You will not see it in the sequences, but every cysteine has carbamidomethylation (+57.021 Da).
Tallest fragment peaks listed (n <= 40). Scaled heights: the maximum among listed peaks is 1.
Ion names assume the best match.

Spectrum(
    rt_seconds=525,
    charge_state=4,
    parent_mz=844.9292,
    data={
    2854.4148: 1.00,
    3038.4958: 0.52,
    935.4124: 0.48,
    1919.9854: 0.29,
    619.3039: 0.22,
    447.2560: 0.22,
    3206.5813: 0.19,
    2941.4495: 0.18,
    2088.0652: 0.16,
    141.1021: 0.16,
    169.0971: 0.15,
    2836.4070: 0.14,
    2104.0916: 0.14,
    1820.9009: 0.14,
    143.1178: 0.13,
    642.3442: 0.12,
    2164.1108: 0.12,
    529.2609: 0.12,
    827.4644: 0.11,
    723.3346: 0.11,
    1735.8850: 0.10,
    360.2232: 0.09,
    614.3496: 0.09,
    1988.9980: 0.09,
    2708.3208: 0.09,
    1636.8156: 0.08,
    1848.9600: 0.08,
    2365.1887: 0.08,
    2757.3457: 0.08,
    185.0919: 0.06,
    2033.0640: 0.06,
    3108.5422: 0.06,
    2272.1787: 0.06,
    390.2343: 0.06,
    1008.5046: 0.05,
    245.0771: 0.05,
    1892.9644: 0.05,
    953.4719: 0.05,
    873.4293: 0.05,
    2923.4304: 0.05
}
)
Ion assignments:
- 141.10: internal PA-28
- 143.12: a2
- 169.10: internal PA
- 185.09: internal PS
- 390.23: y3
- 723.33: y6
- 935.41: y8
- 1919.99: y19-18
- 2164.11: y21
- 2365.19: y23
- 2757.35: y27
- 2836.41: y28-18
- 2854.41: y28
- 2923.43: y29-18
- 2941.45: y29
- 3038.50: y30
- 3206.58: y32
Top candidate: AVPAPSPGPTHNSPELGRPPAAGVLAPDMSDKDK
Assignment confidence: 90%
Elemental formula: C146H234N42O48S
Monoisotopic mass: 3375.6881 Da
Intensity explained: 62%
Bonds covered: 10 of 33
Measured neutral mass: 3375.688 Da
Order not fixed by the main ion series: A1-V2, P3-A4, G8-H11, N12-S13, P14-A26, P27-D28, M29-D31, K32-K34

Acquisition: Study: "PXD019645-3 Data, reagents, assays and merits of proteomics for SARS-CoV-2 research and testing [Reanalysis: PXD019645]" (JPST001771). Recorded for this sample: material: cells. Digest: trypsin. The instrument used was Orbitrap Fusion Lumos.